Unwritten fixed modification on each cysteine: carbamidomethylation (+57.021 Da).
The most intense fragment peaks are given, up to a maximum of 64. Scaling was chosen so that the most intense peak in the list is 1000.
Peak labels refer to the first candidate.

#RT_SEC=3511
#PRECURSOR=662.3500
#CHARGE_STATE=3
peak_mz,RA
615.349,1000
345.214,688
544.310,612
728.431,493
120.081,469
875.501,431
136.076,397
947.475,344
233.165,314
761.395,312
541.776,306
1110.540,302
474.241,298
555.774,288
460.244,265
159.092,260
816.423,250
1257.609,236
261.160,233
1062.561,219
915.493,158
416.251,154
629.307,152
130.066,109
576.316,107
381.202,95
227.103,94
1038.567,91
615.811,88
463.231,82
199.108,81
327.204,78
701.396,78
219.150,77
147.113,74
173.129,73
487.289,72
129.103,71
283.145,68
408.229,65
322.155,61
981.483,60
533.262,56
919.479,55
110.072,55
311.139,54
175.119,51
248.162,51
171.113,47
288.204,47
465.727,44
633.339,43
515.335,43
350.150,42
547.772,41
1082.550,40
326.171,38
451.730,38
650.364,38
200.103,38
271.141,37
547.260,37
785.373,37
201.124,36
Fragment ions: 147.113: y1 +K | 248.162: y2 +T | 345.214: y3 +P | 416.251: y4 +A | 487.289: y5 +A | 544.310: y6 +G | 615.349: y7 +A | 728.431: y8 +I | 875.501: y9 +F | 1038.567: y10 +Y | 227.103: b2 +PE | 326.171: b3 +V | 463.231: b4 +H | 576.316: b5 +L | 633.339: b6 +G | 761.395: b7 +Q | 381.202: b7++ | 947.475: b8 +W | 474.241: b8++ | 1110.540: b9 +Y | 555.774: b9++ | 1257.609: b10 +F | 629.307: b10++ | 129.103: y1-H2O | 327.204: y3-H2O | 465.727: b8-NH3++ | 547.260: b9-NH3++ | 199.108: a2 | 919.479: a8 | 1082.550: a9 | 171.113: int LG | 200.103: int AGA | 233.165: int FI-CO | 261.160: int FI | 271.141: int AGAA | 283.145: int YF-CO | 311.139: int YF | 322.155: int WY-CO | 350.150: int WY | 110.072: imm H | 120.081: imm F | 136.076: imm Y | 159.092: imm W
Potential peptides:
* PEVHLGQWYFIAGAAPTK	99%
Chemical formula: C95H137N23O24; Calculated monoisotopic mass: 1984.0207 Da; Matched intensity: 80%; Bonds covered: 16 of 17; Protein: Apolipoprotein M (APOM, O95445); Neutral mass: 1984.028 Da; Order taken from the database: P1-E2

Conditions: The sample material stems from Homo sapiens. Which fragmentation method? HCD.